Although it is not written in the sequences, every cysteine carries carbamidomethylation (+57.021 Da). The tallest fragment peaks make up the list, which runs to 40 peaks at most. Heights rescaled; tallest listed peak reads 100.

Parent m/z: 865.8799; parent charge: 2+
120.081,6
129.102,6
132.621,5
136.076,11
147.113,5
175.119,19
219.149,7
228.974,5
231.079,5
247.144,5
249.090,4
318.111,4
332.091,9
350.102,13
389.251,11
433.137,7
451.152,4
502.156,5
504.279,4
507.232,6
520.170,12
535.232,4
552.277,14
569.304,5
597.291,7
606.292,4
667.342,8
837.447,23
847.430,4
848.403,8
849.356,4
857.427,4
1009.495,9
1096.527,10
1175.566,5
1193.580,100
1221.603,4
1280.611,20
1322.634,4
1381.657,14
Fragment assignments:
  136.076 imm(Y)
  175.119 y1
  231.079 int M(+15.99)T-H2O
  249.090 int M(+15.99)T
  332.091 b3-H2O
  350.102 b3
  389.251 y3
  433.137 b4-H2O
  451.152 b4
  504.279 y4
  520.170 b5-H2O
  597.291 y11++
  667.342 y5
  837.447 y7
  1009.495 y9
  1096.527 y10
  1175.566 y11-H2O
  1193.580 y11
  1280.611 y12
  1381.657 y13
Best hit: DSM(+15.99)TSPSGDGIYDTLR (confidence 99%)
PTMs: oxidation on M3 | Chemical formula: C70H111N19O30S | Theoretical neutral mass: 1729.7465 Da | Precursor error: -0.7 ppm | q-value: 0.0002

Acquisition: Sample details: organism: Metallosphaera javensis; material: whole cells; treatment: none (host monoculture). Proteolytic enzyme: trypsin. Spectra were acquired by HCD fragmentation; the instrument was Orbitrap Exploris 480.